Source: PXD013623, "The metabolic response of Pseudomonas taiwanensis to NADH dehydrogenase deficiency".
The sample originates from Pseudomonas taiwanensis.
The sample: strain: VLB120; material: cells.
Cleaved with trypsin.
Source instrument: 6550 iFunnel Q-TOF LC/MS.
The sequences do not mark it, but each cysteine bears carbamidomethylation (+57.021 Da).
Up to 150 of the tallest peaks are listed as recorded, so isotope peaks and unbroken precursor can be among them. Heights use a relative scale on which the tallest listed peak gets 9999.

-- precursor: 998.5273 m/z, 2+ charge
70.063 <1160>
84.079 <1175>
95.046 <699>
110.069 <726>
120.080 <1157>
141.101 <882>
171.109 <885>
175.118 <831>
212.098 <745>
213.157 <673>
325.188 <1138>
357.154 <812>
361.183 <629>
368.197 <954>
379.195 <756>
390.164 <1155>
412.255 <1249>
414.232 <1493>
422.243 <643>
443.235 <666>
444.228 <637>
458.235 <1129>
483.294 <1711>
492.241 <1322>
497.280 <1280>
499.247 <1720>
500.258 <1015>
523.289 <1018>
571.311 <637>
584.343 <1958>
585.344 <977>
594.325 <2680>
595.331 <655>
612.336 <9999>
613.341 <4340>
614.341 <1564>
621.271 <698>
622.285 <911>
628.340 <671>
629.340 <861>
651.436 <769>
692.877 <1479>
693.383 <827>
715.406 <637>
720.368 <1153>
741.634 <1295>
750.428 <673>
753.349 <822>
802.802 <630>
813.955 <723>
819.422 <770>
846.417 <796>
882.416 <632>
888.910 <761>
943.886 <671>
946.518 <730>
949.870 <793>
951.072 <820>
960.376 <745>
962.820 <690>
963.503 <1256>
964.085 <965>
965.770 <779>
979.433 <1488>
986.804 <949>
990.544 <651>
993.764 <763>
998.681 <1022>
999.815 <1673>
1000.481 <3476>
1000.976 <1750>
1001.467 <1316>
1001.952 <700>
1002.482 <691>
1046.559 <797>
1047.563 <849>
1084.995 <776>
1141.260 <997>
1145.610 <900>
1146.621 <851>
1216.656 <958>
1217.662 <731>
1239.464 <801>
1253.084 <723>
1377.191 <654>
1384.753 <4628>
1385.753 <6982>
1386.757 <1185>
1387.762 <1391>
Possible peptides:
* GLAEAGLPAAVVQVVETTDR (0.90)
PTMs: none
Elemental formula: C86H146N24O30
Theoretical neutral mass: 1995.0637 Da
Mass error: -11.8 ppm
Explained intensity: 45%
Bonds covered: 9 of 19
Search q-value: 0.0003
Protein match: Gamma-glutamyl phosphate reductase (proA, A0A7L9GMY9)
Protein's organism: Pseudomonas taiwanensis
Measured neutral mass: 1995.040 Da
Order not fixed by the main ion series: G1-L2, A3-G6, P8-A9, V12-Q13, V14-E16, T17-D19
Fragment matches: [(175.118, "y1"), (492.241, "y4"), (819.422, "y7"), (1046.559, "y9"), (1145.610, "y10"), (1216.656, "y11"), (1384.753, "y13"), (692.877, "y13++"), (171.109, "b2"), (499.247, "b6"), (612.336, "b7"), (594.325, "b7-H2O"), (584.343, "a7"), (70.063, "Imm-P"), (585.344, "a7 isotope"), (595.331, "b7-H2O isotope"), (613.341, "b7 isotope"), (614.341, "b7 2nd isotope"), (693.383, "y13++ isotope"), (1047.563, "y9 isotope"), (1146.621, "y10 isotope"), (1217.662, "y11 isotope"), (1385.753, "y13 isotope"), (1386.757, "y13 2nd isotope"), (1387.762, "y13 3rd isotope")]